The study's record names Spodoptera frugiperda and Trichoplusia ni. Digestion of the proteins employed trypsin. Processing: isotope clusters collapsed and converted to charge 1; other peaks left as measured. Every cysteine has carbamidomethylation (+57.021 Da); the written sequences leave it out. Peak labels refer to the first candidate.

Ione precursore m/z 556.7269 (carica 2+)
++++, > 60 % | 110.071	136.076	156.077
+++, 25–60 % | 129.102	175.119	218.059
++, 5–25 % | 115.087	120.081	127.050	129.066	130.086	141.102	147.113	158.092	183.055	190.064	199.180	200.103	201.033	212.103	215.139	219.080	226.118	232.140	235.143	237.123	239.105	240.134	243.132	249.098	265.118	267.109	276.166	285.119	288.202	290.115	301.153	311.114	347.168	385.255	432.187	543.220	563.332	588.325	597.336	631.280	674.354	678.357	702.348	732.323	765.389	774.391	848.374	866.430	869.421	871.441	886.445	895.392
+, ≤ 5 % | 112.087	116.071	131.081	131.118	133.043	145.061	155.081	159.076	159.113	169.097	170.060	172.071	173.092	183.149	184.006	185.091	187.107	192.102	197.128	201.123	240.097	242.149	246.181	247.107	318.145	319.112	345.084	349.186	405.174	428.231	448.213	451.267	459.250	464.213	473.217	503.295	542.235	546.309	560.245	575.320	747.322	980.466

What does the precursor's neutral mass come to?
Subtract 1.00728 from the m/z and multiply the result by 2: 1111.439 Da.

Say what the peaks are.
136.076 (Imm-Y), 110.071 (Imm-H), 156.077 (y1), 218.059 (b2), 120.081 (Imm-F), 267.109 (y2-H2O), 347.168 (internal-AQF), 190.064 (a2), 432.187 (y3), 285.119 (y2), 732.323 (y6), 631.280 (y5), 543.220 (y4-NH3), 895.392 (y7), 133.043 (Imm-C(cam)), 560.245 (y4), 464.213 (internal-YTAQ), 542.235 (y4-H2O), 405.174 (internal-QFE)

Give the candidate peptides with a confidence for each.
GCYTAQFEH
Confidence: almost certain

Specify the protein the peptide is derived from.
Methionine aminopeptidase 2 (LOC126911968, A0A9R0E1T7, Spodoptera frugiperda), residues 444 to 452; the same sequence is also encoded elsewhere (other genes: 2).